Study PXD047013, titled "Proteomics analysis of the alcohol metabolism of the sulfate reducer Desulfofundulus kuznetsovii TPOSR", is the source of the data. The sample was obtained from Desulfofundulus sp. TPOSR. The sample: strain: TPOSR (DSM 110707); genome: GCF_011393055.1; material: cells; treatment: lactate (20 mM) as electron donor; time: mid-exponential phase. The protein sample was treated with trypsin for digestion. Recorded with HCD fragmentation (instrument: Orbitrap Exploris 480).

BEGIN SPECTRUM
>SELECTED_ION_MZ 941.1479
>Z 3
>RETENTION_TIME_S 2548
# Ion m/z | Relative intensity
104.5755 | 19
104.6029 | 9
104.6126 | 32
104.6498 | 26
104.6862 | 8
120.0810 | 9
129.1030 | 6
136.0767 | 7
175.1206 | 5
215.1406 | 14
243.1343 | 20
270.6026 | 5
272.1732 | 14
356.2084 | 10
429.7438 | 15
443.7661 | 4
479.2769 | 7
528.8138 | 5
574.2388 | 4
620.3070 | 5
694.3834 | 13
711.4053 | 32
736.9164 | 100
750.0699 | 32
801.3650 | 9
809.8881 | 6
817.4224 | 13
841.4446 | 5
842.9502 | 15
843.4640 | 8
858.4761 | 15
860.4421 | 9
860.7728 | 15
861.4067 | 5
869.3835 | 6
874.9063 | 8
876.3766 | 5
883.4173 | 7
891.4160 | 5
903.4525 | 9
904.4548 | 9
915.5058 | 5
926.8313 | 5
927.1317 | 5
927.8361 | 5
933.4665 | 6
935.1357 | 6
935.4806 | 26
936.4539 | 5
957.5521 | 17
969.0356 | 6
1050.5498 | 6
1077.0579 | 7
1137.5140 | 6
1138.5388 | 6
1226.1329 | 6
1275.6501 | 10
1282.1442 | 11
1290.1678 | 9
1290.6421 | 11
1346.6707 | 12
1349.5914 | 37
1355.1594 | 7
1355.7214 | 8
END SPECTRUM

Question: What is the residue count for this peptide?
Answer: 23 residues.

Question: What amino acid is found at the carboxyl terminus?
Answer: Arginine, written R.

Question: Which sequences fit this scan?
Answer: IEESDMYLRPDPATFVVFPWRPR
Estimated probability: 99%
Next best: none in contention

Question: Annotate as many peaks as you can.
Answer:
Imm-F: 120.0810
Imm-Y: 136.0767
y1: 175.1206
a2: 215.1406
b2: 243.1343
y2: 272.1732
y5++: 356.2084
y6++: 429.7438
y7++: 479.2769
y8++: 528.8138
b5: 574.2388
y5-NH3: 694.3834
y5: 711.4053
y12++: 736.9164
b14-NH3++: 801.3650
b14++: 809.8881
y20+++: 817.4224
y6-NH3: 841.4446
y14++: 842.9502
y6: 858.4761
y21+++: 860.4421
y21+++ iso1: 860.7728
b15-NH3++: 874.9063
b15++: 883.4173
y22+++: 903.4525
precursor-H2O+++: 935.1357
precursor-NH3+++: 935.4806
y7: 957.5521
y16-NH3++: 969.0356
y17-NH3++: 1050.5498
b9: 1137.5140
b21++: 1275.6501
y21++: 1290.1678
b11: 1349.5914